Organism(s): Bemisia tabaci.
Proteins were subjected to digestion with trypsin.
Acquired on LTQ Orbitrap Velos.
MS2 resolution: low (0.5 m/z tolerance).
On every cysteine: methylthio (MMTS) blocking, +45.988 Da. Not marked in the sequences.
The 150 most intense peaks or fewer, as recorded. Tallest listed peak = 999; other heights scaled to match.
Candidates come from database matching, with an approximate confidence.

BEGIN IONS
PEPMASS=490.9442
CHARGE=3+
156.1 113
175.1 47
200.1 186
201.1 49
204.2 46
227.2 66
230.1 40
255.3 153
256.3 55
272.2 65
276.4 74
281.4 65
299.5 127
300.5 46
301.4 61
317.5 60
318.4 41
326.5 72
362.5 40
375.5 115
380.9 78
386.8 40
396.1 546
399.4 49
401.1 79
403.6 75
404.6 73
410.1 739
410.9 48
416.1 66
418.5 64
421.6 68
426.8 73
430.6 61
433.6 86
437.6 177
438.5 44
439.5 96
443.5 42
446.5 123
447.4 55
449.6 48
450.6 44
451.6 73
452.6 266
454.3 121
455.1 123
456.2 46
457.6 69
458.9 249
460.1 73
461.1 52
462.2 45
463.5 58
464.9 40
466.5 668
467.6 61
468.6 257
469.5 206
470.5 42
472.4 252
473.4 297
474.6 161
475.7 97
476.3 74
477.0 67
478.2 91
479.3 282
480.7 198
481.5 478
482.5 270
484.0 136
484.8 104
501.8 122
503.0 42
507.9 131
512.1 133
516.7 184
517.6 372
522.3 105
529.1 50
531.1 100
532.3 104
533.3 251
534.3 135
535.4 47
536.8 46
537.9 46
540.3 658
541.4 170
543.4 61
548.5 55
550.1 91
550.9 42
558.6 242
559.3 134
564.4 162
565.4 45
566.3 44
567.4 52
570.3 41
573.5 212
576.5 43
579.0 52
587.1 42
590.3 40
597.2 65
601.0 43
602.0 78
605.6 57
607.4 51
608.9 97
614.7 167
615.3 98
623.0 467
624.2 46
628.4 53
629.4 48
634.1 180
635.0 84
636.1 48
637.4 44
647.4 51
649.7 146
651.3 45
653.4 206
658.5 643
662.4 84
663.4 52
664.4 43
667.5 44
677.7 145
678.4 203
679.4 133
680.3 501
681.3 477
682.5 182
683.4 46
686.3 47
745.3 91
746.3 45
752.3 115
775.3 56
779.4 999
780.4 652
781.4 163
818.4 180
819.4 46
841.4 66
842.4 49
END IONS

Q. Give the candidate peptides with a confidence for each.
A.
- IERPGQHITIVAH (high, 99%)

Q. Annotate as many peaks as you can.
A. 156.1: y1 | 200.1: b3(2+) | 227.2: y2 | 396.1: y7(2+) | 410.1: b7(2+) | 439.5: y4 or b12(3+) | 466.5: b8(2+) | 478.2: b4-H2O | 479.3: b4-NH3 or y9-H2O(2+) | 522.3: y5-H2O | 540.3: y5 | 541.4: y5 iso1 | 573.5: b10(2+) | 623.0: b11(2+) | 653.4: y6 | 658.5: b12(2+) | 818.4: b7 | 819.4: b7 iso1